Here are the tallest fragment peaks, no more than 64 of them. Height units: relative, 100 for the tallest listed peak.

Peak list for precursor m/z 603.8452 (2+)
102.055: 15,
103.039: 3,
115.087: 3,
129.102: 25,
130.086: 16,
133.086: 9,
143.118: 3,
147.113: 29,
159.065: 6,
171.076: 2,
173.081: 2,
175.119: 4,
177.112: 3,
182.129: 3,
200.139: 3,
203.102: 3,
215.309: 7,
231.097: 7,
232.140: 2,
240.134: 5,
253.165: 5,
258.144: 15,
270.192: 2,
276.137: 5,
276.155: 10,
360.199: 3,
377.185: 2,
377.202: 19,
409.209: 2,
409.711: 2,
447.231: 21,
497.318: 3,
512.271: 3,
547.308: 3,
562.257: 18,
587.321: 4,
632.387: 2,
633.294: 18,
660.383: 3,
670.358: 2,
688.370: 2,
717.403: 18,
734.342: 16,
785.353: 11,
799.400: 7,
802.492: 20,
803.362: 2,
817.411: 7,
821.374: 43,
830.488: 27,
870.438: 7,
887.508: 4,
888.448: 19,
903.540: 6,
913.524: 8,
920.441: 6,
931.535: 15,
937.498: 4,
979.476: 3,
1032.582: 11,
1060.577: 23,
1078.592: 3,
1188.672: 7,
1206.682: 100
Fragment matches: 147.113 = y1 +K, 276.155 = y2 +E, 377.202 = y3 +T, 547.308 = y5 +GI, 937.498 = y8 +LNY, 270.192 = b2 +LR, 497.318 = b4 +LN, 660.383 = b5 +Y, 717.403 = b6 +G, 830.488 = b7 +I, 931.535 = b8 +T, 1060.577 = b9 +E, 129.102 = y1-H2O, 130.086 = y1-NH3, 258.144 = y2-H2O, 253.165 = b2-NH3, 913.524 = b8-H2O, 632.387 = a5, 802.492 = a7, 903.540 = a8, 1032.582 = a9, 1206.682 = precursor, 102.055 = E immonium
Matches:
1. LRLNYGITEK (prob. 0.99)
Mods: none
Chemical formula: C54H91N15O16
Theoretical neutral mass: 1205.6768 Da
Error: -0.8 ppm
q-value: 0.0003
Protein match: Small ribosomal subunit protein uS4 (rpsD, P48939)
Residues: 55-64
Order not shown by the fragments: L1-R2, L3-N4

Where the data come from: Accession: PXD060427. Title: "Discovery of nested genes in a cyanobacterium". Organism: Synechocystis sp. PCC 6803. Sample details: strain: PCC 6803 wild type; material: cells; genotype: wild type carrying rhamnose-inducible FLAG-tagged protein plasmid; medium: CD medium, high-density cultivation; time: 24 h after rhamnose induction; extract: anti-FLAG co-immunoprecipitation eluate. Peptides were produced with trypsin as the protease. MS/MS acquired on Q Exactive HF. The software merged each recognised isotope cluster into one peak at charge 1.